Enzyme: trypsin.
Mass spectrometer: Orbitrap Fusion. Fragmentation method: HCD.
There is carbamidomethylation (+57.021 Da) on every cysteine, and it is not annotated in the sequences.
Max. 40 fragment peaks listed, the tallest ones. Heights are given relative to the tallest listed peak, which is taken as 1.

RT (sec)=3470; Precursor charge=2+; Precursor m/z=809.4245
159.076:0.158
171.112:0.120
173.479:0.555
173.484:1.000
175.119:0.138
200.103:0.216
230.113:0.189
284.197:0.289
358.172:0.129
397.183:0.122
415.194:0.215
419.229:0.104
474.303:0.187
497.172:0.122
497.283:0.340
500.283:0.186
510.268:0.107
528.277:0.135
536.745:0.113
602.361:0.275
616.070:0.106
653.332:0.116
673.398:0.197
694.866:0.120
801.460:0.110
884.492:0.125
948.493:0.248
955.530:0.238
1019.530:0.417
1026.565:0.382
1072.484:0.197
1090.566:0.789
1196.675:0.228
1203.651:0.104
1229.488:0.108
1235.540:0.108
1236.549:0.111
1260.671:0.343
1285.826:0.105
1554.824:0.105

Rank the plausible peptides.
SAAQGIAAM[Oxidation]QAGASVIR
ID confidence: 99%

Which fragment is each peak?
175.119 [y1+], 474.303 [y4+], 602.361 [y6+], 673.398 [y7+], 801.460 [y8+], 948.493 [y9+], 1019.530 [y10+], 510.268 [y10++], 1090.566 [y11+], 1203.651 [y12+], 1260.671 [y13+], 694.866 [y14++], 159.076 [b2+], 230.113 [b3+], 358.172 [b4+], 415.194 [b5+], 528.277 [b6+], 884.492 [y9-CH4SO+], 955.530 [y10-CH4SO+], 1026.565 [y11-CH4SO+], 1196.675 [y13-CH4SO+], 397.183 [b5-H2O+], 500.283 [a6+], 171.112 [int(GI)], 200.103 [int(AQ)]

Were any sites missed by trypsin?
No site was missed.

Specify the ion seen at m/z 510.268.
m/z 510.268 is assigned as y10++, that is, the last 10 residues (AMQAGASVIR), charge 2+.